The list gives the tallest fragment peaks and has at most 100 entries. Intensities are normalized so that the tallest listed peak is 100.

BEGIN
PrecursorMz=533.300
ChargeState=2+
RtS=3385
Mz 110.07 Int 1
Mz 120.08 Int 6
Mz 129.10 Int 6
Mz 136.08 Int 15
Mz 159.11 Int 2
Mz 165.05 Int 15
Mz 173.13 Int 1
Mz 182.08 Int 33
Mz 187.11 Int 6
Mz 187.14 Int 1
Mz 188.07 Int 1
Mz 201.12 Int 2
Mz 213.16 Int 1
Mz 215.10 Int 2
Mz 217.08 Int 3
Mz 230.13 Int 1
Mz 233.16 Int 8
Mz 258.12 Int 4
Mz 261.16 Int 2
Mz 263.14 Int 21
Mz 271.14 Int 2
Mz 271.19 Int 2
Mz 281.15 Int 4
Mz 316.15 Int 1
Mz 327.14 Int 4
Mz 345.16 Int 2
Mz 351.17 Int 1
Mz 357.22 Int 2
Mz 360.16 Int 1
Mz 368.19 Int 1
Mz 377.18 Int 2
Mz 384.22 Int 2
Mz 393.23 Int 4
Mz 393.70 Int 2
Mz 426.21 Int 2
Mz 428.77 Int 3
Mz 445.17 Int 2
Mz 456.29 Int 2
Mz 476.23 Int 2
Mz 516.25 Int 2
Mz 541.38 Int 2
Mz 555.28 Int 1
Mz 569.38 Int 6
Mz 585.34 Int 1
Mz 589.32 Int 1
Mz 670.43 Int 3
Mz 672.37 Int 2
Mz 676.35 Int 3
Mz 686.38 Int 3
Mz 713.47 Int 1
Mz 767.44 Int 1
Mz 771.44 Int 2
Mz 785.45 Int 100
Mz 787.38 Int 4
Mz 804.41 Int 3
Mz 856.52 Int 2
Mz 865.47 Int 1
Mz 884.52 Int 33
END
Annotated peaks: immonium Y at 136.08; a2 at 173.13; y1 at 182.08; internal DV-CO at 187.11; b2 at 201.12; internal VI at 213.16; internal DV at 215.10; internal TD at 217.08; y2-H2O at 263.14; y2 at 281.15; internal TDV at 316.15; b3 at 357.22; b7-H2O^2 at 384.22; b7^2 at 393.23; b4 at 456.29; a5 at 541.38; b5 at 569.38; b6 at 670.43; b7-H2O at 767.44; b7 at 785.45; a8 at 856.52; y7 at 865.47; b8 at 884.52
Rank 1: VTRVITDVY
Probability: 0.99
Other candidates: -
PTMs: none; Chemical formula: C48H80N12O15; Calculated monoisotopic mass: 1064.5866 Da; Share of listed intensity explained: 71%; Bond coverage: 7 of 8; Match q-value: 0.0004; Organism: Homo sapiens; Precursor neutral mass: 1064.585 Da

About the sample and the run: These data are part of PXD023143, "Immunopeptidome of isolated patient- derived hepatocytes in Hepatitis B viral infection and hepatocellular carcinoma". The sample was taken from Homo sapiens. Sample conditions: extract: HLA-I bound peptides (immunoprecipitation). The peptides under study were measured in the absence of a protease digestion step. Instrument: Orbitrap Fusion Lumos; fragmentation: HCD.